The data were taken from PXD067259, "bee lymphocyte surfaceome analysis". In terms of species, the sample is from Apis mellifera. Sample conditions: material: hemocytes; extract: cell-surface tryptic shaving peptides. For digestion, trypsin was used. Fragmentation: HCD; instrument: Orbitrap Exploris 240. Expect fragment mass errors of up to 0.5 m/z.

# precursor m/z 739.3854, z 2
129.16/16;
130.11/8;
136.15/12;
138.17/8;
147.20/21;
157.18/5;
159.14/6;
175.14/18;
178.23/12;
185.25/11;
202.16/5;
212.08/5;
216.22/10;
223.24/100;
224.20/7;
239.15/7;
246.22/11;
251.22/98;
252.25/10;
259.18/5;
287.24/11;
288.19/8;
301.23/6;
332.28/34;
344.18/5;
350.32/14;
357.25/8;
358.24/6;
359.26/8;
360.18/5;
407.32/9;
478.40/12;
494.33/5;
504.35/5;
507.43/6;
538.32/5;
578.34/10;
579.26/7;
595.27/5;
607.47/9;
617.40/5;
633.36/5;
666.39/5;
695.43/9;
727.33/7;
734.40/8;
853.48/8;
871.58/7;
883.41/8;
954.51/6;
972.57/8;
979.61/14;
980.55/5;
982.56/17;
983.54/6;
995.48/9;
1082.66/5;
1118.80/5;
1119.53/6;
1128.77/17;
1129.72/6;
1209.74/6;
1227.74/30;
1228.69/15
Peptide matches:
  HLVGVTHTEEEVK - near certain
Mods: none | Molecular formula: C64H104N18O22 | Monoisotopic mass: 1476.7573 Da | Mass error: -0.7 ppm | Intensity explained: 59% | Bonds covered: 10 of 12 | Protein: Cytochrome c1, heme protein, mitochondrial (413605, A0A7M7R6S0) | Location: 116-128
Peaks accounted for:
129.16 y1-H2O
147.20 y1
223.24 a2
246.22 y2
251.22 b2
332.28 b3-H2O
350.32 b3
357.25 y3-H2O
407.32 b4
478.40 a5
504.35 y4
607.47 b6
633.36 y5
734.40 y6
853.48 y7-H2O
871.58 y7
954.51 y8-H2O
972.57 y8
1128.77 y10
1129.72 y10 isotope
1209.74 y11-H2O
1227.74 y11
1228.69 y11 isotope